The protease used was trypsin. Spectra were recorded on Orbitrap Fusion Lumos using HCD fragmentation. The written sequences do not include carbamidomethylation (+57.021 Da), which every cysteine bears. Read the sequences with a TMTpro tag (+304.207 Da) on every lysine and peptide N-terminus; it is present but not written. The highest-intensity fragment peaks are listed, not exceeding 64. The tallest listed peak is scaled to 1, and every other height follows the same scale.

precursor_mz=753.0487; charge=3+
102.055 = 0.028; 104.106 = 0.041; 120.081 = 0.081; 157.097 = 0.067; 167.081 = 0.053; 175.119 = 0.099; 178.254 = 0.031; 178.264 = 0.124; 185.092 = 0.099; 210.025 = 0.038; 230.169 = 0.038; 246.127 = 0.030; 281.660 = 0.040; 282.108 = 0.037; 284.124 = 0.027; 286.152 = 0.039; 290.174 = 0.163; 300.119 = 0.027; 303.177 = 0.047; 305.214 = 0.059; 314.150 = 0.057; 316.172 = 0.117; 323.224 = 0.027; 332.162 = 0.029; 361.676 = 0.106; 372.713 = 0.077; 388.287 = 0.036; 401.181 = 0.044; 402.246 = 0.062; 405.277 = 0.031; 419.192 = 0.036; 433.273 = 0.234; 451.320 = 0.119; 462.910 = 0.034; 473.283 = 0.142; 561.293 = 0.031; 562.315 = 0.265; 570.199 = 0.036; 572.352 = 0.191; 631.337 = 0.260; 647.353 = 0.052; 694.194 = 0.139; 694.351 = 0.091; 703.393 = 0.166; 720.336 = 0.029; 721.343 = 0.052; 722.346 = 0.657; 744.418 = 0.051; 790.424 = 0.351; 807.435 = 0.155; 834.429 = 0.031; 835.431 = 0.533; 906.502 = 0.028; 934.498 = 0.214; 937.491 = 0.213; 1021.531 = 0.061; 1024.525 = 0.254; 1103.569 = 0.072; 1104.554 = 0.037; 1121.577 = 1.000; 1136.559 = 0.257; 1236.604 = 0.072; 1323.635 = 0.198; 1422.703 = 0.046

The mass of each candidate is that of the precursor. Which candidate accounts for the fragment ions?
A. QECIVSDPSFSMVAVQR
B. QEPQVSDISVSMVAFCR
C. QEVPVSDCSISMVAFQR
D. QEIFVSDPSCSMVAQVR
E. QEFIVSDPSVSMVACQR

(A)

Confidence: 99%
Fragment ions:
ion	m/z
imm. E	102.055
imm. F	120.081
internal-PS-CO	157.097
internal-PS-H2O	167.081
y_1	175.119
internal-PS	185.092
internal-SDP-H2O	282.108
y_2-NH3	286.152
internal-SDP	300.119
y_2	303.177
whole tag	305.214
internal-PSF-H2O	314.150
internal-PSF	332.162
y_3	402.246
a_1	405.277
internal-PSFS	419.192
b_1	433.273
y_4	473.283
y_10++	561.293
b_2	562.315
y_5	572.352
a_3	694.351
y_6	703.393
b_3	722.346
y_7	790.424
a_4	807.435
b_4	835.431
a_5	906.502
b_5	934.498
y_8	937.491
b_6	1021.531
y_9	1024.525
y_10-H2O	1103.569
y_10-NH3	1104.554
y_10	1121.577
b_7	1136.559
y_11	1236.604
y_12	1323.635
y_13	1422.703